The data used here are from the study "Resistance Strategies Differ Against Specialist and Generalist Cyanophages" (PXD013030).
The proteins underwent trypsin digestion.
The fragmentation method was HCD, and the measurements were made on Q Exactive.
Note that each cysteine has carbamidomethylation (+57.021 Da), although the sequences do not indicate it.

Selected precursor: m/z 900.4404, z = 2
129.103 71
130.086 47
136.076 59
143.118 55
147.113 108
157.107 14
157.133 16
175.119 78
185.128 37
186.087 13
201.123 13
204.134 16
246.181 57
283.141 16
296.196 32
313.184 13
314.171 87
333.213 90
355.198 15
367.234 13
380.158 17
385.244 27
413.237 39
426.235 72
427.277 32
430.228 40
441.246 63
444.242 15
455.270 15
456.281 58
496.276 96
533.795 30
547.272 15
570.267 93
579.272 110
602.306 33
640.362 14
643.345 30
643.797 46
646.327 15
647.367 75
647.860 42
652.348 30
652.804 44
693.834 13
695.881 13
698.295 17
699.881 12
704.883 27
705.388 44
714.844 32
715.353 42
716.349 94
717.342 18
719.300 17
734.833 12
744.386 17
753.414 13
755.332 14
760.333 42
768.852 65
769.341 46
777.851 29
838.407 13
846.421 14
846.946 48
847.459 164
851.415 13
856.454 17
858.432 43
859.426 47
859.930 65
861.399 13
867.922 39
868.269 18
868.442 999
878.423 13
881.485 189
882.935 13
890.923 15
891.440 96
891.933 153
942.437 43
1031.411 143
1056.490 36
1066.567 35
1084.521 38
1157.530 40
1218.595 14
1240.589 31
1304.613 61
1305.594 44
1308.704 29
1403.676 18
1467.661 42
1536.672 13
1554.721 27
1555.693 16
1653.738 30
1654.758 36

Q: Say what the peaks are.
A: y1+ 147.113, y2+ 246.181, y3+ 333.213, y4+ 496.276, y5+ 643.345, y6+ 744.386, y7+ 858.432, y9+ 1084.521, b4+ 455.270, b5+ 602.306, b6+ 716.349, b8+ 942.437, b9+ 1056.490, b10+ 1157.530, b10++ 579.272, b11+ 1304.613, b11++ 652.804, b12+ 1467.661, b13++ 777.851, y1-H2O+ 129.103, y1-NH3+ 130.086, b6-CH4SO+ 652.348, b10-H2O++ 570.267, b11-H2O++ 643.797, b12-CH4SO+ 1403.676, b13-H2O+ 1536.672, b13-H2O++ 768.852, b13-NH3++ 769.341, a4+ 427.277, prec-CH4SO++ 868.442, prec-H2O++ 891.440, prec-NH3++ 891.933, imm Y 136.076

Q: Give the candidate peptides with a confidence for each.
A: RQAVM[Oxidation]NPENTFYSVK (very strong, 99%)

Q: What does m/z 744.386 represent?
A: The peak at m/z 744.386 comes from y6+, that is, the last 6 residues (TFYSVK), charge 1+.

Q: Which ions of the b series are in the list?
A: b4, b5, b6, b8, b9, b10, b11, b12 and b13.

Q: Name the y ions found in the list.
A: y1, y2, y3, y4, y5, y6, y7 and y9.

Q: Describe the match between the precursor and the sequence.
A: With a calculated m/z of 900.4409, the error comes to -0.5 ppm.